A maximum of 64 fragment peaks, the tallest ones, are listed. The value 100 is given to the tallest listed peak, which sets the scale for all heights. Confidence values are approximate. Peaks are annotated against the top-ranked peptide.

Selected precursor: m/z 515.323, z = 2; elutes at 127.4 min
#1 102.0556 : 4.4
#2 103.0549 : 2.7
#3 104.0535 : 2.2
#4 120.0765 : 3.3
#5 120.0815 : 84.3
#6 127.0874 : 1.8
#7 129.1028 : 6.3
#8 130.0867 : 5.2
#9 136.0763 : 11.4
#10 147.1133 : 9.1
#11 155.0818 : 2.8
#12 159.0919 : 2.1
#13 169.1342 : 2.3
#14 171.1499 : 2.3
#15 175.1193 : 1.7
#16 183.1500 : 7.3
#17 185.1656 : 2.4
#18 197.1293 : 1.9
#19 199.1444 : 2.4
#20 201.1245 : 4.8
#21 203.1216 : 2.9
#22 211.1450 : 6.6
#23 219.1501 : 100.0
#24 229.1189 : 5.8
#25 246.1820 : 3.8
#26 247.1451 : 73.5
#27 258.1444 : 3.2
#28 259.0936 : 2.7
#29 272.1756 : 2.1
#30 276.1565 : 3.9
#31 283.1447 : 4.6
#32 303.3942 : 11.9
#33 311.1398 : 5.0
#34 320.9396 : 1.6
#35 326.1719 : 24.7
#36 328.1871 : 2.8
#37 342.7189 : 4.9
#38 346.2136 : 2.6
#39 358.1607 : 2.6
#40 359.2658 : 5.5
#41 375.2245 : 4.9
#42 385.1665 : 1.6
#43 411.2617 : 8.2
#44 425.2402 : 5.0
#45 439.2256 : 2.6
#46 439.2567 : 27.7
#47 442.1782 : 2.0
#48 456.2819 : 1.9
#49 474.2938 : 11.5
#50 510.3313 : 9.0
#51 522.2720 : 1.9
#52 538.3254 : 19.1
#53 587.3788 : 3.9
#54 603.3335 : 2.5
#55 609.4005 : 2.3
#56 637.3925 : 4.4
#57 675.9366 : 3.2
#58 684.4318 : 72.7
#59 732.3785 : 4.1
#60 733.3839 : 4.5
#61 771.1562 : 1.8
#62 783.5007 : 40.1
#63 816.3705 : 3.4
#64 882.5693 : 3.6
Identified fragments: [(219.1501, "a2+"), (120.0815, "imm. F"), (247.1451, "b2+"), (684.4318, "y6+"), (783.5007, "y7+"), (439.2567, "int PLDL"), (326.1719, "int PLD"), (538.3254, "int PLDLV"), (474.2938, "y4+"), (147.1133, "y1+"), (183.1500, "int PL-CO"), (211.1450, "int PL"), (129.1028, "y1-H2O+"), (229.1189, "int LD"), (359.2658, "y3+"), (130.0867, "y1-NH3+"), (425.2402, "int VPLD"), (342.7189, "y6++"), (201.1245, "int LD-CO"), (587.3788, "y5+"), (246.1820, "y2+"), (882.5693, "y8+"), (328.1871, "int DLV"), (346.2136, "b3+"), (199.1444, "int VV"), (171.1499, "int VV-CO"), (169.1342, "int VP-CO"), (456.2819, "y4-H2O+"), (197.1293, "int VP")]
Best match: FVVPLDLVK (confidence 0.99)
Mods: none; Formula: C51H84N10O12; Monoisotopic mass: 1028.6270 Da; Explained intensity: 80%; Backbone bonds with an ion: 8 of 8; Protein: Phosphate carrier protein, mitochondrial (Mpcp2, Q9XZE4); Location: 79-87; Precursor neutral mass: 1028.631 Da; Specificity: one end was not made by the enzyme

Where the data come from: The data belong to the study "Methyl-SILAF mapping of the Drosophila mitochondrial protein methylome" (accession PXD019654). Taxonomy: Drosophila melanogaster. The proteins were cleaved with trypsin. The experiment used HCD for fragmentation.